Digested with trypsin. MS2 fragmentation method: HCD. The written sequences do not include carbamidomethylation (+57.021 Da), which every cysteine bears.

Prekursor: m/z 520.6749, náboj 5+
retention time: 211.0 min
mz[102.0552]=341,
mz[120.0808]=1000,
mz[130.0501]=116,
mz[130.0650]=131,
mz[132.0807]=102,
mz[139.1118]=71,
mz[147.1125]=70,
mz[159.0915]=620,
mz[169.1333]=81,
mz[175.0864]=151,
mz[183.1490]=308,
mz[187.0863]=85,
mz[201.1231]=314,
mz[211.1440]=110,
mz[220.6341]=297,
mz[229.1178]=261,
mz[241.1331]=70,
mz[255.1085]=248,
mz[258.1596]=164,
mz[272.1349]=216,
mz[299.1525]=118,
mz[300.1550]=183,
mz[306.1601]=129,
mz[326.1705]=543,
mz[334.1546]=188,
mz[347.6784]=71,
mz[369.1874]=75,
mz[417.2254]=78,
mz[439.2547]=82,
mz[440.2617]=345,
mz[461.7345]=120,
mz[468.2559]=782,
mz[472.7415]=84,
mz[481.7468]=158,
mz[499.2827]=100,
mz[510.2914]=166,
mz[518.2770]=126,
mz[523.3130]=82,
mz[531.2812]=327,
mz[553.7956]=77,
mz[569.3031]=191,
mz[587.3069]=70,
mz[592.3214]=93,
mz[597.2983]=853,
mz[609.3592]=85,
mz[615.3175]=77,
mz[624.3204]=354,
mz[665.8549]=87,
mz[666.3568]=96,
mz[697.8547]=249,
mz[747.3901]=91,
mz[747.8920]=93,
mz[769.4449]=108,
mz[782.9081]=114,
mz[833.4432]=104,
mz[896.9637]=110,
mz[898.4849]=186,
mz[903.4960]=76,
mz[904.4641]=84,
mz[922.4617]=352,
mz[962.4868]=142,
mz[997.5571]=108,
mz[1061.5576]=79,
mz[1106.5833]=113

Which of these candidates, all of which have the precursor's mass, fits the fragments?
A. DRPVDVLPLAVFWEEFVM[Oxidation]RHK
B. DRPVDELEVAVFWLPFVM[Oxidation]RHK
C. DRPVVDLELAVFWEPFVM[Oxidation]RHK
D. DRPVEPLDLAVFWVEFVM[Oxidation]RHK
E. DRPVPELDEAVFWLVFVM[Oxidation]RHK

D, that is, DRPVEPLDLAVFWVEFVM[Oxidation]RHK.

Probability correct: 99%
What each peak is: {"E immonium": 102.0552, "F immonium": 120.0808, "y1+": 147.1125, "W immonium": 159.0915, "int. PL-CO": 183.1490, "int. VE-CO": 201.1231, "int. PL": 211.1440, "int. VE": 229.1178, "b2-NH3+": 255.1085, "b2+": 272.1349, "b5++": 299.1525, "int. DLA": 300.1550, "int. FW-CO": 306.1601, "int. PVE": 326.1705, "int. FW": 334.1546, "b6++": 347.6784, "b3+": 369.1874, "y6++": 417.2254, "int. VEPL": 439.2547, "a4+": 440.2617, "b8++": 461.7345, "b4+": 468.2559, "y7-H2O++": 472.7415, "y7++": 481.7468, "y8-CH4SO++": 499.2827, "int. PLDLA": 510.2914, "b9++": 518.2770, "y4-CH4SO+": 523.3130, "y8++": 531.2812, "b10++": 553.7956, "a5+": 569.3031, "y4+": 587.3069, "y9-CH4SO++": 592.3214, "b5+": 597.2983, "int. PLDLAV": 609.3592, "y9-H2O++": 615.3175, "y9++": 624.3204, "y10-CH4SO++": 665.8549, "y10-CH4SO++ isotope": 666.3568, "y10++": 697.8547, "y11++": 747.3901, "y11++ isotope": 747.8920, "y6-CH4SO+": 769.4449, "y12++": 782.9081, "y6+": 833.4432, "y14++": 896.9637, "y7-CH4SO+": 898.4849, "b8+": 922.4617, "y7+": 962.4868, "y8-CH4SO+": 997.5571, "y8+": 1061.5576, "b10+": 1106.5833}